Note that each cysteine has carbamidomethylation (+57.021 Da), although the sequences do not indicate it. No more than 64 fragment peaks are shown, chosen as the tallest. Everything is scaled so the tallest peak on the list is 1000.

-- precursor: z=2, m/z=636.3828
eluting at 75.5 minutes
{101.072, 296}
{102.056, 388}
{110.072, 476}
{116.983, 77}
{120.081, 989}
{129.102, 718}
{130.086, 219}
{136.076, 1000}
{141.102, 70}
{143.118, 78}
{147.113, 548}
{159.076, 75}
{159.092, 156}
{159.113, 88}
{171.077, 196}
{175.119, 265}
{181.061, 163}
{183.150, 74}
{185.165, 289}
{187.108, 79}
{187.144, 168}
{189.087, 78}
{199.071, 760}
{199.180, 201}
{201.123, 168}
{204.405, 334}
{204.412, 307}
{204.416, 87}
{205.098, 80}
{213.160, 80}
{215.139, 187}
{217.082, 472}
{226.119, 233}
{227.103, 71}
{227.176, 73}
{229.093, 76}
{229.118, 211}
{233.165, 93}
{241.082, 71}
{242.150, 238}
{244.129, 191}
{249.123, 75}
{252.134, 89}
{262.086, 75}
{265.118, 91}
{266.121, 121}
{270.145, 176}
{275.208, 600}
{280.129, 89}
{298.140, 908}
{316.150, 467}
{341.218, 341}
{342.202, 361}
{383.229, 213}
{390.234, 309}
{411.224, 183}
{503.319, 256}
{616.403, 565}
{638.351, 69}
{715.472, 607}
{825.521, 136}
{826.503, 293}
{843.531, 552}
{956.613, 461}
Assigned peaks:
147.113: y1 +K
275.208: y2 +K
390.234: y3 +D
503.319: y4 +I
616.403: y5 +L
715.472: y6 +V
843.531: y7 +Q
956.613: y8 +I
217.082: b2 +ES
316.150: b3 +V
129.102: y1-H2O
130.086: y1-NH3
825.521: y7-H2O
826.503: y7-NH3
199.071: b2-H2O
298.140: b3-H2O
411.224: b4-H2O
638.351: b6-H2O
102.056: a1
189.087: a2
159.113: internal SV-CO
185.165: internal VI-CO
187.108: internal SV
199.180: internal LI-CO
201.123: internal ID-CO
213.160: internal VI
227.176: internal LI
229.118: internal ID
242.150: internal IQ
244.129: internal DK
341.218: internal VIQ
342.202: internal LID
101.072: imm(Q)
Possible identities: {"ESVIQVLIDKK": "confident, 99%"}
Modifications: none
Chemical formula: C57H102N14O18
Calculated monoisotopic mass: 1270.7497 Da
Matched intensity: 64%
Bond coverage: 9 of 10
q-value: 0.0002

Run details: The proteins underwent trypsin digestion. The peptides were measured on Q Exactive.